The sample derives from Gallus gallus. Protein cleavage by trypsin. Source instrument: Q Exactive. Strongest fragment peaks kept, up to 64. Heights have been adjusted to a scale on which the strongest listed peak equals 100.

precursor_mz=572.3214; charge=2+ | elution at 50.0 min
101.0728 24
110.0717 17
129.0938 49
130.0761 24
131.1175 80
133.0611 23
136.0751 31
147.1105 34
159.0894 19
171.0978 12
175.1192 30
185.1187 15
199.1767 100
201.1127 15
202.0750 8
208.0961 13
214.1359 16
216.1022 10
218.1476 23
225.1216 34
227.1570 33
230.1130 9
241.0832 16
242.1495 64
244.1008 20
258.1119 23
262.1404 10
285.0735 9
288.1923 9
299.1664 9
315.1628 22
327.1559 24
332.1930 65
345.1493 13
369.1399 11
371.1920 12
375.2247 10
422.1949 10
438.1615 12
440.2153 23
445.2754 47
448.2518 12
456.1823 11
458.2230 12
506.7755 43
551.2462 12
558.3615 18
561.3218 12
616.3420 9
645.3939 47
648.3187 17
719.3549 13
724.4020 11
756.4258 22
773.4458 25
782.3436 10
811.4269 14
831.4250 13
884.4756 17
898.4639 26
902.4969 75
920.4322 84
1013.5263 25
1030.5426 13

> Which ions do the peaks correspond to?
147.1105 is y1; 218.1476 is y2; 332.1930 is y3; 445.2754 is y4; 558.3615 is y5; 645.3939 is y6; 773.4458 is y7; 902.4969 is y8; 1030.5426 is y9; 242.1495 is b2; 371.1920 is b3; 315.1628 is y3-17; 756.4258 is y7-17; 884.4756 is y8-18; 1013.5263 is y9-17; 506.7755 is y9-18(2+); 225.1216 is b2-17; 458.2230 is int EQSL

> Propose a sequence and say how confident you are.
IQEQSLINAK
How sure: almost certain, 99%

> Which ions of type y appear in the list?
y1, y2, y3, y4, y5, y6, y7, y8 and y9.

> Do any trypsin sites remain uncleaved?
Zero.